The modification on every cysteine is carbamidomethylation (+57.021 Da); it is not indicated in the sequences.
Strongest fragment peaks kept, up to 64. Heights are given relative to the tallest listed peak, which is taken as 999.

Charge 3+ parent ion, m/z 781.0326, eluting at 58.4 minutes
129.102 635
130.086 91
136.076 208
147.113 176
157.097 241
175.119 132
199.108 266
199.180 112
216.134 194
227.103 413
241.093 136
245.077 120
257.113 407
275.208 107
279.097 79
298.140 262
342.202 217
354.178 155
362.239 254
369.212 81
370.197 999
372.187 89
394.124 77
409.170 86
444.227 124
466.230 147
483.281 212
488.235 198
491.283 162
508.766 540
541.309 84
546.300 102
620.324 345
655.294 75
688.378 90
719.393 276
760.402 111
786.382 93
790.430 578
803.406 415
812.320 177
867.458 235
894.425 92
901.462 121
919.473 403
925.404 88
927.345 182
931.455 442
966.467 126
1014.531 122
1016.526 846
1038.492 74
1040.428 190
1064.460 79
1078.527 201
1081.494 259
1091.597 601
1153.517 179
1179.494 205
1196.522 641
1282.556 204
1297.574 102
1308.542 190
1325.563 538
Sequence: [Carbamyl]-LLDRFDYDDEPEAVEESKK
ID confidence: 99%
Modifications: carbamylation on the N-terminus | Chemical formula: C101H153N25O39 | Calculated monoisotopic mass: 2340.0758 Da | Precursor error: +0.1 ppm | Intensity explained: 60% | Protein: SR-related and CTD-associated factor 4 (SCAF4, O95104) | Protein positions: 261-279 | Species: Homo sapiens | Observed mass: 2340.076 Da | Residues whose order the peaks leave open: L2-R4
Annotation:
| m/z | ion |
|---|---|
| 129.102 | a1 |
| 130.086 | y1-17 |
| 136.076 | imm. Y |
| 147.113 | y1 |
| 157.097 | b1 |
| 199.108 | internal EP-28 |
| 216.134 | internal SK |
| 227.103 | internal EP |
| 245.077 | internal DE |
| 275.208 | y2 |
| 279.097 | internal DY |
| 298.140 | internal PEA |
| 362.239 | y3 |
| 394.124 | internal DYD |
| 491.283 | y4 |
| 508.766 | y9^2+ |
| 541.309 | b4 |
| 620.324 | y5 |
| 655.294 | internal PEAVEE |
| 688.378 | b5 |
| 719.393 | y6 |
| 786.382 | b6-17 |
| 790.430 | y7 |
| 803.406 | b6 |
| 901.462 | y8-18 |
| 919.473 | y8 |
| 966.467 | b7 |
| 1016.526 | y9 |
| 1064.460 | b8-17 |
| 1081.494 | b8 |
| 1179.494 | b9-17 |
| 1196.522 | b9 |
| 1297.574 | a10 |
| 1308.542 | b10-17 |
| 1325.563 | b10 |

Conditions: Origin (species): Homo sapiens. Sample details: clinical group: histologically normal; time: adult; material: CD4+ T cells; extract: basic reversed-phase peptide fractionation; method: basic reversed-phase fractionation, LTQ Orbitrap Elite; fraction: 18. Proteins were subjected to digestion with trypsin. MS2 fragmentation method: HCD.